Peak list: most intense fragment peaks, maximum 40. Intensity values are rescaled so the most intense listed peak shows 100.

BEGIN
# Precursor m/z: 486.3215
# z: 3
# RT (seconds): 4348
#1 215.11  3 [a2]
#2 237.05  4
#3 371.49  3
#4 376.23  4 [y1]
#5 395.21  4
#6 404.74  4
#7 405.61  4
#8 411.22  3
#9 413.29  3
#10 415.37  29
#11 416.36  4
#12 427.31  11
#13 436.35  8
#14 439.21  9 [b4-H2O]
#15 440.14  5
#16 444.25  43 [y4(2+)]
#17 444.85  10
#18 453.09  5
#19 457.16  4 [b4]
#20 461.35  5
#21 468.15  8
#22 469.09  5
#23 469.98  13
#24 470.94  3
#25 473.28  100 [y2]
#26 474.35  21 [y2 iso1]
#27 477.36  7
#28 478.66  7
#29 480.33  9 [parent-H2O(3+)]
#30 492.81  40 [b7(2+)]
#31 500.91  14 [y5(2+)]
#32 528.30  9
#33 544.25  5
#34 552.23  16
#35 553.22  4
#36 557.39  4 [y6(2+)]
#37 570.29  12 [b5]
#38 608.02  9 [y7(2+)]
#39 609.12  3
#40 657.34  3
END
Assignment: ELTLLGK[TMT6plex]PK[TMT6plex]
ID confidence: 99%
Modifications: a TMT 6/10/11-plex tag on K7 and a TMT 6/10/11-plex tag on K9 | Calculated monoisotopic mass: 1455.9430 Da | Explained intensity: 59% | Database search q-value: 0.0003 | Protein: Transcription factor A, mitochondrial (TFAM, Q00059) | Observed mass: 1455.943 Da

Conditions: The sample is from Homo sapiens. Experimental condition: strain: SH-SY5Y; material: cell lysate; extract: streptavidin enrichment of probe-labelled proteins. The protease used was trypsin. Acquisition details: instrument Orbitrap Fusion Lumos, fragmentation CID. Fragment masses are of low resolution, good to about 0.5 m/z.